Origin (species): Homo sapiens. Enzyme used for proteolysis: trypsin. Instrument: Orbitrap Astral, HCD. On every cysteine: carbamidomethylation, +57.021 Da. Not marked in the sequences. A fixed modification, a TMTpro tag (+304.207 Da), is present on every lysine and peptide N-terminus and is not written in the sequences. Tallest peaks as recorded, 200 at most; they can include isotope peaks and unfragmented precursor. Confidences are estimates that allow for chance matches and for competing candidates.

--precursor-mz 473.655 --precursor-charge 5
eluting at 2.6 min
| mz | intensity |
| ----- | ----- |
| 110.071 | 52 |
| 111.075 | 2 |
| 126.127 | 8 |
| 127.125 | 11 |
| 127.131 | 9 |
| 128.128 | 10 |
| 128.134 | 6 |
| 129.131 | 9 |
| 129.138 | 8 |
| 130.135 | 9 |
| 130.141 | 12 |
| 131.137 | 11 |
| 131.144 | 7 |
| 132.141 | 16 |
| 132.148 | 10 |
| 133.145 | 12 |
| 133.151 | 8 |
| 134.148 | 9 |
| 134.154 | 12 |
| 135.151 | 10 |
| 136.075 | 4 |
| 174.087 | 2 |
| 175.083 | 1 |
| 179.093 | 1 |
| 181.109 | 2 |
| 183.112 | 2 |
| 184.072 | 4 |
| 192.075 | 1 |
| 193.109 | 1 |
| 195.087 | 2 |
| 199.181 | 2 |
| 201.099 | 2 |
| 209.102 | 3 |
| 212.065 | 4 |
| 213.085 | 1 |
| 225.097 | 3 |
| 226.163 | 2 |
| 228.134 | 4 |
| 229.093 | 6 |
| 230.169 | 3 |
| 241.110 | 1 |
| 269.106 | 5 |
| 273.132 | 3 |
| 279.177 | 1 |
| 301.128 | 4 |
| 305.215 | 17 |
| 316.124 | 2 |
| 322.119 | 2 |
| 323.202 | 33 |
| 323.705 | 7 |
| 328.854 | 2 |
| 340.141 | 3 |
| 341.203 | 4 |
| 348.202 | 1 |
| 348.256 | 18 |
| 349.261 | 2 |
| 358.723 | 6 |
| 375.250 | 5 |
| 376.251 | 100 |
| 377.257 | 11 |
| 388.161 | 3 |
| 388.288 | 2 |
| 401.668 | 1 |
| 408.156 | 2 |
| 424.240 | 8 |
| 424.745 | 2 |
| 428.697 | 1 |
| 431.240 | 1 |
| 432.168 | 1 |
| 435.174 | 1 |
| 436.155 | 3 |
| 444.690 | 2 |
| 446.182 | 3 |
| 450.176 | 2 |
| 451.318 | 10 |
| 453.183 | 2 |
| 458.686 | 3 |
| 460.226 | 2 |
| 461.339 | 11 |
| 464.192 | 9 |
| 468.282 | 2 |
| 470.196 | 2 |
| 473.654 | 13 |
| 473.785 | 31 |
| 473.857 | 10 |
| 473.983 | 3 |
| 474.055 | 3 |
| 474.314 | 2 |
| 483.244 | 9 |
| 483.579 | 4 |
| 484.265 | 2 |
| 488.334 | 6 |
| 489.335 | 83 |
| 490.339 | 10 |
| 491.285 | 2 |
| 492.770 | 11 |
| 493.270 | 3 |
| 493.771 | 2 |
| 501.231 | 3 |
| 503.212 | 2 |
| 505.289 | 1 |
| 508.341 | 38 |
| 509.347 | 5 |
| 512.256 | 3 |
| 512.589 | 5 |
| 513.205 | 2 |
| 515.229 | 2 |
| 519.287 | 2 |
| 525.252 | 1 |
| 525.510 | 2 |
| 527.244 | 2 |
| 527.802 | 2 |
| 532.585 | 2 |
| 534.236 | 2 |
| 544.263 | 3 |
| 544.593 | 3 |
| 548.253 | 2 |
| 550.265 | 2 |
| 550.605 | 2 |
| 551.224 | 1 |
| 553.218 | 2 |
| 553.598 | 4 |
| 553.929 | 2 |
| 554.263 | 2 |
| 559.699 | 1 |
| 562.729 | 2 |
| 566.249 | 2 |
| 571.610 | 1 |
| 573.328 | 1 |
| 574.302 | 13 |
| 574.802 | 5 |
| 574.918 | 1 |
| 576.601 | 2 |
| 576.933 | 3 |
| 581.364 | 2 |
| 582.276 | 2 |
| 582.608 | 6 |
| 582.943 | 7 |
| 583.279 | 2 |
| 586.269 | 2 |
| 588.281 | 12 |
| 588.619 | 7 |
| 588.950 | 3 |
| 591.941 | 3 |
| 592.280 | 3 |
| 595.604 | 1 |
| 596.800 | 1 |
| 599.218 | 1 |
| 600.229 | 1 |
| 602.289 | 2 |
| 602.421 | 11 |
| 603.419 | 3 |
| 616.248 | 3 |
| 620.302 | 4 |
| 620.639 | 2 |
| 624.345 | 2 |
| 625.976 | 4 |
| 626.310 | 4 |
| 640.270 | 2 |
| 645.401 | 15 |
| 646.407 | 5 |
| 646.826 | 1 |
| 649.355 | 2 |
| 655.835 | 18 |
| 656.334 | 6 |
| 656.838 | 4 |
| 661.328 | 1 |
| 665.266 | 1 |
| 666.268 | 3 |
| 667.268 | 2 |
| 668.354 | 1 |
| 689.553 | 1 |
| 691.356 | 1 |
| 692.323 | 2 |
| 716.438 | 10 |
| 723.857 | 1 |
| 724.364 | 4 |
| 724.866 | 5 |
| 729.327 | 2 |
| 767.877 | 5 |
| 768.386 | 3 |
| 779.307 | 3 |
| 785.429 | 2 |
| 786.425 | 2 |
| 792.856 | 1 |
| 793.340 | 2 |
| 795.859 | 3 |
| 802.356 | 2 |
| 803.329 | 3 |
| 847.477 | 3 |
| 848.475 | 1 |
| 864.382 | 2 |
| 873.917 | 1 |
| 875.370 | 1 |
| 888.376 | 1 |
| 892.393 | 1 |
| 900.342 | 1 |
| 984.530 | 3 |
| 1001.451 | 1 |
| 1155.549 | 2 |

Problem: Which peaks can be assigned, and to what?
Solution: 110.071 = imm. H | 111.075 = imm. H M+1 | 126.127 = reporter ion | 127.125 = reporter ion | 127.131 = reporter ion | 128.128 = reporter ion | 128.134 = reporter ion | 129.131 = reporter ion | 129.138 = reporter ion | 130.135 = reporter ion | 130.141 = reporter ion | 131.137 = reporter ion | 131.144 = reporter ion | 132.141 = reporter ion | 132.148 = reporter ion | 133.145 = reporter ion | 133.151 = reporter ion | 134.148 = reporter ion | 134.154 = reporter ion | 135.151 = reporter ion | 136.075 = imm. Y | 181.109 = AH-28 internal | 195.087 = HG internal | 201.099 = NN-28 internal | 209.102 = AH internal | 225.097 = SH internal | 226.163 = y1^2 | 228.134 = LN internal | 229.093 = NN internal | 241.110 = HM-28 internal | 269.106 = HM internal | 273.132 = HY-28 internal | 301.128 = HY internal | 305.215 = tag ion | 316.124 = NNS internal | 323.202 = y3^2 | 323.705 = y3^2 M+1 | 328.854 = y6^3 | 340.141 = HMA internal | 348.256 = a1 | 349.261 = a1 M+1 | 358.723 = y4^2 | 376.251 = b1 | 377.257 = b1 M+1 | 388.161 = SHY internal | 424.240 = y5^2 | 424.745 = y5^2 M+1 | 432.168 = YHM internal | 451.318 = y1 | 453.183 = NNSH internal | 461.339 = a2 | 464.192 = HYY internal | 473.654 = prec^5 | 473.857 = prec^5 M+1 | 474.055 = prec^5 M+2 | 483.244 = y9^3 | 483.579 = y9^3 M+1 | 489.335 = b2 | 490.339 = b2 M+1 | 492.770 = y6^2 | 493.270 = y6^2 M+1 | 493.771 = y6^2 M+2 | 508.341 = y2 | 509.347 = y2 M+1 | 512.256 = y10^3 | 512.589 = y10^3 M+1 | 519.287 = b7-17^2 | 527.802 = b7^2 | 550.265 = y11^3 | 550.605 = y11^3 M+1 | 551.224 = SHYY internal | 574.302 = y7^2 | 574.802 = y7^2 M+1 | 588.281 = y12^3 | 588.619 = y12^3 M+1 | 588.950 = y12^3 M+2 | 602.421 = b3 | 603.419 = b3 M+1 | 625.976 = y13^3 | 626.310 = y13^3 M+1 | 645.401 = y3 | 646.407 = y3 M+1 | 655.835 = y8^2 | 656.334 = y8^2 M+1 | 656.838 = y8^2 M+2 | 716.438 = y4 | 724.364 = y9^2 | 724.866 = y9^2 M+1 | 767.877 = y10^2 | 847.477 = y5 | 848.475 = y5 M+1 | 984.530 = y6

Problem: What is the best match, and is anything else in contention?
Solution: ALLNNSHYYHMAHGK
Chance of being right: 0.99

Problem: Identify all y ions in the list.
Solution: y1, y2, y3, y4, y5, y6, y7, y8, y9, y10, y11, y12 and y13.

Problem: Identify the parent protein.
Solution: Dihydrolipoyl dehydrogenase, mitochondrial (DLD, P09622), residues 90 to 104.